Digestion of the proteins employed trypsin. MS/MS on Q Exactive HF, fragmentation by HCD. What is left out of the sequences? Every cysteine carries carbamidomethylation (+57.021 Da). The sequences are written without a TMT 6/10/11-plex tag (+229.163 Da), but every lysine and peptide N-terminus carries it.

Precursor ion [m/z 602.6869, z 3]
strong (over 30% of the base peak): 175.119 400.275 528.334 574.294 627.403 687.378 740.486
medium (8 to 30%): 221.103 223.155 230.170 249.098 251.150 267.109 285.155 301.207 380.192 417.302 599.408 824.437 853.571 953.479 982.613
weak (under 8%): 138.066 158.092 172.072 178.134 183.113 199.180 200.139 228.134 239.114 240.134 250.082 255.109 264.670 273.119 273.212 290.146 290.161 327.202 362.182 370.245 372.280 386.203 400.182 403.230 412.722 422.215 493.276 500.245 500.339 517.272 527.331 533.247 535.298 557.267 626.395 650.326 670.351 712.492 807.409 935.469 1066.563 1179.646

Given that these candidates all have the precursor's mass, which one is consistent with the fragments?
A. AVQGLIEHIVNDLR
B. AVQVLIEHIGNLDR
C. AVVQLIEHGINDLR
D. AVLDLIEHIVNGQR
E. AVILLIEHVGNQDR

Select B (AVQVLIEHIGNLDR). b and y ions that find a matching peak: 6 for A, 18 for B, 15 for C, 3 for D and 4 for E.

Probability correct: 0.99
Ion assignments:
* 158.092 = y1-NH3
* 172.072 = int. GN
* 175.119 = y1
* 200.139 = int. VQ-CO
* 223.155 = int. HI-CO
* 228.134 = int. VQ
* 230.170 = intact tag
* 239.114 = int. EH-CO
* 249.098 = int. EH-H2O
* 251.150 = int. HI
* 267.109 = int. EH
* 273.119 = y2-NH3
* 273.212 = a1
* 285.155 = int. IGN
* 290.146 = y2
* 301.207 = b1
* 327.202 = int. VQV
* 362.182 = int. IEH-H2O
* 372.280 = a2
* 380.192 = int. IEH
* 386.203 = y3-NH3
* 400.182 = int. GNLD
* 400.275 = b2
* 403.230 = y3
* 412.722 = y7++
* 422.215 = int. HIGN
* 493.276 = int. LIEH
* 500.245 = y4-NH3
* 500.339 = a3
* 517.272 = y4
* 528.334 = b3
* 557.267 = y5-NH3
* 574.294 = y5
* 599.408 = a4
* 627.403 = b4
* 670.351 = y6-NH3
* 687.378 = y6
* 712.492 = a5
* 740.486 = b5
* 807.409 = y7-NH3
* 824.437 = y7
* 853.571 = b6
* 935.469 = y8-H2O
* 953.479 = y8
* 982.613 = b7
* 1066.563 = y9
* 1179.646 = y10